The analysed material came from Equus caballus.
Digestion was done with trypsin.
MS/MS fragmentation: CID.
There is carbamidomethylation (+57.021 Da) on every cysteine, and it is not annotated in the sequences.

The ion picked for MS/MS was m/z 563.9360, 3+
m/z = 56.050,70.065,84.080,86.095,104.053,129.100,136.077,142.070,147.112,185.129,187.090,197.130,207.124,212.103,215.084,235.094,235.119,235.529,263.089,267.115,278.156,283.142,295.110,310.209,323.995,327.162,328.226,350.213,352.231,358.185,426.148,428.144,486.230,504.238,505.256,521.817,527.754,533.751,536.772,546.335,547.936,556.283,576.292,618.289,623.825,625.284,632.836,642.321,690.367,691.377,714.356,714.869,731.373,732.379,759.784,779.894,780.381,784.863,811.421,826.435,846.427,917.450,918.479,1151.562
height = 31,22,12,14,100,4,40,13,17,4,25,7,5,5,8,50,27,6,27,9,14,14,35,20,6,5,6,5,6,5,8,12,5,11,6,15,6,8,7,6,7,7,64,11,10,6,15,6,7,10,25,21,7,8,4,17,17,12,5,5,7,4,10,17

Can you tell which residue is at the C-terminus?
K = lysine.

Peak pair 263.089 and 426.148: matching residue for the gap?
Measured gap 163.059 versus residue mass 163.063: a match to tyrosine (Y).

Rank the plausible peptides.
MMYIPHWINPEMK
P(correct): 0.99

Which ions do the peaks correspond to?
147.112 -> y1+, 278.156 -> y2+, 618.289 -> y5+, 731.373 -> y6+, 917.450 -> y7+, 527.754 -> y8++, 1151.562 -> y9+, 576.292 -> y9++, 632.836 -> y10++, 714.356 -> y11++, 779.894 -> y12++, 263.089 -> b2+, 426.148 -> b3+, 486.230 -> y4-H2O+, 623.825 -> y10-H2O++, 235.094 -> a2+, 207.124 -> internal-PH-CO, 212.103 -> internal-NP, 235.119 -> internal-PH, 267.115 -> internal-MY-CO, 295.110 -> internal-MY, 70.065 -> imm. P, 84.080 -> imm. K-NH3, 86.095 -> imm. L/I, 104.053 -> imm. M, 136.077 -> imm. Y

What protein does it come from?
SPATA31-like domain-containing protein (A0A5F5PL06), residues 108 to 120.

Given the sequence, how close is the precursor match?
The calculated m/z comes out at 563.9365, for an error of -0.9 ppm.

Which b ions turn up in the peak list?
b2 and b3.